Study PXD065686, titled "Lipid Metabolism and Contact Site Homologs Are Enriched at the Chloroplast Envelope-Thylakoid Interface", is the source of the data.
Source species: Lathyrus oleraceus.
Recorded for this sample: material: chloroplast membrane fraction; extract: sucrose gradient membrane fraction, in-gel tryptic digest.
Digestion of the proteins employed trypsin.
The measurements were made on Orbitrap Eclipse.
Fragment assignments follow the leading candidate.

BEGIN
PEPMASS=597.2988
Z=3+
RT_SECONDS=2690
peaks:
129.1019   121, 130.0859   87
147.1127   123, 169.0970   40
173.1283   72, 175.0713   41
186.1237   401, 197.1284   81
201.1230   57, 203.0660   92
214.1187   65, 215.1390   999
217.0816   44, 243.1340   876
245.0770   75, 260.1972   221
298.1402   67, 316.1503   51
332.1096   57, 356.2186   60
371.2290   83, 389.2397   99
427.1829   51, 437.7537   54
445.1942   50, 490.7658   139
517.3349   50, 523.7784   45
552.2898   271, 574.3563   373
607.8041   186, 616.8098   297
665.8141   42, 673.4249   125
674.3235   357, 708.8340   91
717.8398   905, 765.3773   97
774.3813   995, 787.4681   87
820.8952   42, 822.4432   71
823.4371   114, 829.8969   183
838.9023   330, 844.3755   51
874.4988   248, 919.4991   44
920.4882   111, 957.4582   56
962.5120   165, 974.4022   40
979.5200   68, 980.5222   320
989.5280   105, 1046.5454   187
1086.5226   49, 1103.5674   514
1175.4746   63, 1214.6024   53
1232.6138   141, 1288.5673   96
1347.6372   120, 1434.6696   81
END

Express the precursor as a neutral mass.
1788.875 Da, calculated as (m/z − 1.00728) × 3.

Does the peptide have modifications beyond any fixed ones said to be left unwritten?
Modifications to report: none.

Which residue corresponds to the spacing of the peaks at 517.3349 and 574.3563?
The gap amounts to 57.0214; the matching residue is glycine (G) at residue mass 57.0215.

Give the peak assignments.
215.1390 a2 | 774.3813 y15++ | 717.8398 y14++ | 243.1340 b2 | 1103.5674 y11 | 186.1237 internal-GK | 574.3563 y5 | 674.3235 y13++ | 838.9023 y16++ | 616.8098 y12++ | 552.2898 y11++ | 874.4988 y8 | 260.1972 y2 | 1046.5454 y10 | 607.8041 y12-H2O++ | 829.8969 y16-H2O++ | 1232.6138 y12 | 673.4249 y6 | 147.1127 y1 | 129.1019 y1-H2O | 1347.6372 y13 | 989.5280 y9 | 389.2397 y3 | 765.3773 y15-H2O++ | 203.0660 internal-SD | 708.8340 y14-H2O++ | 787.4681 y7 | 130.0859 y1-NH3 | 371.2290 y3-H2O | 1434.6696 y14 | 245.0770 internal-DE | 173.1283 internal-LS-CO | 298.1402 internal-LSD-H2O | 214.1187 internal-NV | 356.2186 b3 | 332.1096 internal-SDE | 201.1230 internal-LS | 437.7537 y8++ | 1214.6024 y12-H2O | 316.1503 internal-LSD | 445.1942 internal-ELSD | 517.3349 y4 | 523.7784 y10++ | 217.0816 internal-DE-CO | 665.8141 y13-NH3++ | 175.0713 internal-SD-CO

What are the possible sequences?
IELSDEGGDSNVGKELK, 99%

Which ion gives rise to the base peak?
What appears at m/z 215.1390 is a2, namely the first 2 residues (IE), charge 1+, minus CO.

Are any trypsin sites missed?
1; cleavage was missed after K14.

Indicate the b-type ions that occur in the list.
b2 and b3.